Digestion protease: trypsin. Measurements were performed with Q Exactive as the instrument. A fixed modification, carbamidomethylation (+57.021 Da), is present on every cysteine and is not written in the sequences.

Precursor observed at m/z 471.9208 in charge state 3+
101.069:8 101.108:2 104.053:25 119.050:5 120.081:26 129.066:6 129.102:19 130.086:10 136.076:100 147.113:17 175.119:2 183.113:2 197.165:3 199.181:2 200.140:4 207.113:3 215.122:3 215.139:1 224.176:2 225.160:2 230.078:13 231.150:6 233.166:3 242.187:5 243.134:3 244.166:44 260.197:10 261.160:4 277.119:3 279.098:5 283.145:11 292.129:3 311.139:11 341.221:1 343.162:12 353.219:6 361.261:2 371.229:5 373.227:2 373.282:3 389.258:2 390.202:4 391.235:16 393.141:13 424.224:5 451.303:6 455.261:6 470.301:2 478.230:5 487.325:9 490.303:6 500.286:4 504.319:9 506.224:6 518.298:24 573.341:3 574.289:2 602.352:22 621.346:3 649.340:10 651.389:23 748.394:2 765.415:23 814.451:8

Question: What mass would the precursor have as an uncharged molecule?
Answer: 1412.741 Da. Working: subtract the proton mass 1.00728 from the m/z, then multiply by 3.

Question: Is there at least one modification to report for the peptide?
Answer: None.

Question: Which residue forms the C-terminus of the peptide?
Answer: K, lysine.

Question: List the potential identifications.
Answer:
#1 KLEFMYDNLLK: 99%

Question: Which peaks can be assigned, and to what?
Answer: 147.113: y1 | 260.197: y2 | 373.282: y3 | 487.325: y4 | 244.166: y4²⁺ | 602.352: y5 | 765.415: y6 | 242.187: b2 | 371.229: b3 | 518.298: b4 | 649.340: b5 | 129.102: y1-H2O | 130.086: y1-NH3 | 470.301: y4-NH3 | 748.394: y6-NH3 | 224.176: b2-H2O | 225.160: b2-NH3 | 353.219: b3-H2O | 500.286: b4-H2O | 101.108: a1 | 490.303: a4 | 621.346: a5 | 215.139: int(LE-CO) | 230.078: int(DN) | 243.134: int(LE) | 277.119: int(EF) | 279.098: int(YD) | 341.221: int(NLL) | 343.162: int(DNL) | 390.202: int(LEF) | 393.141: int(YDN) | 506.224: int(YDNL) | 104.053: imm M | 120.081: imm F | 136.076: imm Y
Further peaks fit a co-eluting peptide: GAYFLFPK, 2+, precursor 471.76. Ions: 129.066: b2 | 292.129: b3 | 391.235: y3 | 504.319: y4 | 651.389: y5 | 814.451: y6